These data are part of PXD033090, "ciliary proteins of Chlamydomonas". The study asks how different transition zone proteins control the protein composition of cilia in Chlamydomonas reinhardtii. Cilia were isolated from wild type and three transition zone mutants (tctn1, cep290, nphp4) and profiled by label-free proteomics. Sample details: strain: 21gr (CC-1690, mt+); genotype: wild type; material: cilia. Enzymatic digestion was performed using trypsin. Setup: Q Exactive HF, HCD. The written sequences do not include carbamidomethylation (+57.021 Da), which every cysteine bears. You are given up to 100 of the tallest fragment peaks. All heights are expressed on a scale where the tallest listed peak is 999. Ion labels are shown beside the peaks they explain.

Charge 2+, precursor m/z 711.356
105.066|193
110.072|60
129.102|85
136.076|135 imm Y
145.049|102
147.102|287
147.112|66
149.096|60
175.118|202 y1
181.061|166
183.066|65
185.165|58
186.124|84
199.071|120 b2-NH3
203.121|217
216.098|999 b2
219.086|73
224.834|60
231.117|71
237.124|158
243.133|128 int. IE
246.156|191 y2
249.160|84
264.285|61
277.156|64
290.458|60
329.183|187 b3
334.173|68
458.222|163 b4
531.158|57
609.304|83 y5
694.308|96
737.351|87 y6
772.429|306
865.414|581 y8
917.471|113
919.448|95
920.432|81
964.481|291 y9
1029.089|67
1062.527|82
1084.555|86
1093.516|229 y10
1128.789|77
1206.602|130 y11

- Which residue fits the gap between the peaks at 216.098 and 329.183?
  The step is 113.085; leucine or isoleucine (L/I) has residue mass 113.084 and matches it.

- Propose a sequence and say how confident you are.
  SQIEVGAQAYEAR (confidence 99%)

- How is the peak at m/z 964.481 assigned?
  m/z 964.481, ion y9, the last 9 residues (VGAQAYEAR), charge 1+.